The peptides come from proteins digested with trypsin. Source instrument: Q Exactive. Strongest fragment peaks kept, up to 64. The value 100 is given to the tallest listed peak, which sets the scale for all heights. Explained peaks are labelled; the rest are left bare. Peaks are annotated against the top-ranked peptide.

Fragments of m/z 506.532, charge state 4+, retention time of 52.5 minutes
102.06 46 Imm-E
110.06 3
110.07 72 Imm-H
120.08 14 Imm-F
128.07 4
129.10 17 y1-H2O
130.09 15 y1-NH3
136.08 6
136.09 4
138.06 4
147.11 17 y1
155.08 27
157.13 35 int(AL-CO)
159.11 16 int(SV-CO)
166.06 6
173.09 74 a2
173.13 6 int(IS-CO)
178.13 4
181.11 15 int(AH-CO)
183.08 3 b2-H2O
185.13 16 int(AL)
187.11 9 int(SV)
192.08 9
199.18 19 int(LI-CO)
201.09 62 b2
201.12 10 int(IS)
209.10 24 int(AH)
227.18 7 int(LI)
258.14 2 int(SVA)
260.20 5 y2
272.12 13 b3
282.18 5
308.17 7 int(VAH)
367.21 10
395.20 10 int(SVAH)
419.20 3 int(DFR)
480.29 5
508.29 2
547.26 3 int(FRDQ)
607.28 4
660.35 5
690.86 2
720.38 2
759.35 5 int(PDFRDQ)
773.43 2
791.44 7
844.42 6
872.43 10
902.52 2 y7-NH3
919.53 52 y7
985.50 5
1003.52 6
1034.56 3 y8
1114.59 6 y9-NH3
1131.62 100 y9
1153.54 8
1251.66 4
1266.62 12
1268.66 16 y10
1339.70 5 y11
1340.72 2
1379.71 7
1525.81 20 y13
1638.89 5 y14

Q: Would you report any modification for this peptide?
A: The answer is no.

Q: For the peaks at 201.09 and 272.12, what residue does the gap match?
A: gap=71.03; residue=alanine (A); residue mass=71.04

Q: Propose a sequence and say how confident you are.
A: AEALISVAHPDFRDQLIK
Assignment confidence: 0.99

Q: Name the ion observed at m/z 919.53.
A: m/z 919.53 is labelled y7, which refers to the last 7 residues (FRDQLIK), charge 1+.

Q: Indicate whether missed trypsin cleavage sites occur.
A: 1, after R13.

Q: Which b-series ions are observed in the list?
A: b2 and b3.